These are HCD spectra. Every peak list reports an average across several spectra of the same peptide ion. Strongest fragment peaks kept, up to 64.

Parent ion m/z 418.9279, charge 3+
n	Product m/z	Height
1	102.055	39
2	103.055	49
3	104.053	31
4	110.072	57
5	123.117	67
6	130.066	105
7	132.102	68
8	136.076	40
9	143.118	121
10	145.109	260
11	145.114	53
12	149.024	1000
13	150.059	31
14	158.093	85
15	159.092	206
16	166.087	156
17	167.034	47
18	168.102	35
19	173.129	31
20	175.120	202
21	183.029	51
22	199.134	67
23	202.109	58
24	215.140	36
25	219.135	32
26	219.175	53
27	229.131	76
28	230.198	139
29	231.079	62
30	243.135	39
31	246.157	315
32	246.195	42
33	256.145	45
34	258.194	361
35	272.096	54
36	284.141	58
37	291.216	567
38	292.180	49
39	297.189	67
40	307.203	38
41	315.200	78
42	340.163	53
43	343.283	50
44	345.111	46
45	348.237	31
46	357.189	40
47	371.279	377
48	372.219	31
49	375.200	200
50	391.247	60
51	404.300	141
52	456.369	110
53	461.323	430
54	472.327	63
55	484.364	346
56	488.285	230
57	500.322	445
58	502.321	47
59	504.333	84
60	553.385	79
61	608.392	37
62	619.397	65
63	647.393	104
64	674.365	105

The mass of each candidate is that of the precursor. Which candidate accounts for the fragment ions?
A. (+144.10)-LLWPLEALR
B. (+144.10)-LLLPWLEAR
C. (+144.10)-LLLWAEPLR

The answer is (+144.10)-LLLPWLEAR, option B. b and y ion matches: 4 for A, 8 for B and 4 for C.

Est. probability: 0.99
Fragment matches: E immonium 102.055 | whole tag 145.109 | y1-NH3 158.093 | W immonium 159.092 | y1 175.120 | y2-NH3 229.131 | a1 230.198 | y2 246.157 | b1 258.194 | a2 343.283 | y3-H2O 357.189 | b2 371.279 | y3 375.200 | a3 456.369 | b3 484.364 | y4 488.285 | y5 674.365